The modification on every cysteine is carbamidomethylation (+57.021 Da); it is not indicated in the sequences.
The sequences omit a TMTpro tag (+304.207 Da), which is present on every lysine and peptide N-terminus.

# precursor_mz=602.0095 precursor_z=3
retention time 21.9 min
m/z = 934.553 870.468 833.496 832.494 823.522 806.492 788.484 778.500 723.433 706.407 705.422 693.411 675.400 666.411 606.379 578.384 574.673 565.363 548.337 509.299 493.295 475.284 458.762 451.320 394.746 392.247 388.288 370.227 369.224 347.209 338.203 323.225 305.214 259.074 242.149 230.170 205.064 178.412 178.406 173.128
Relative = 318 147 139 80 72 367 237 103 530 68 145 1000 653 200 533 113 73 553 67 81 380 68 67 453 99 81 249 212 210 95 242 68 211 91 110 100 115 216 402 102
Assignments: 451.320: y1 +K | 565.363: y2 +N | 666.411: y3 +T | 723.433: y4 +G | 870.468: y5 +M(+15.99) | 392.247: b1 +S | 493.295: b2 +T | 606.379: b3 +I | 693.411: b4 +S | 806.492: b5 +L | 934.553: b6 +Q | 548.337: y2-NH3 | 705.422: y4-H2O | 706.407: y4-NH3 | 475.284: b2-H2O | 675.400: b4-H2O | 788.484: b5-H2O | 578.384: a3 | 778.500: a5 | 205.064: int(M(+15.99)G) | 242.149: int(LQ) | 305.214: whole tag
Putative IDs:
* STISLQM(+15.99)GTNK: almost certain
Modified residues: oxidation on M7
Elemental formula: C64[13C]14H136N16[15N]4O25S
Theoretical neutral mass: 1803.0057 Da
Bond coverage: 10 of 10
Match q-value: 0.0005
Specificity: one end was not made by the enzyme

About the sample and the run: The sample was prepared from Homo sapiens. The sample: strain: HCT116; material: cell lysate; extract: soluble fraction after 48-58 °C heat gradient; multiplexed treatments: water control, O-acetyl-ADP-ribose, ADP-ribose, nicotinamide, NAD, AMP (1 mM each). Digestion was done with trypsin. Note that the data were acquired on Orbitrap Fusion Lumos with HCD fragmentation.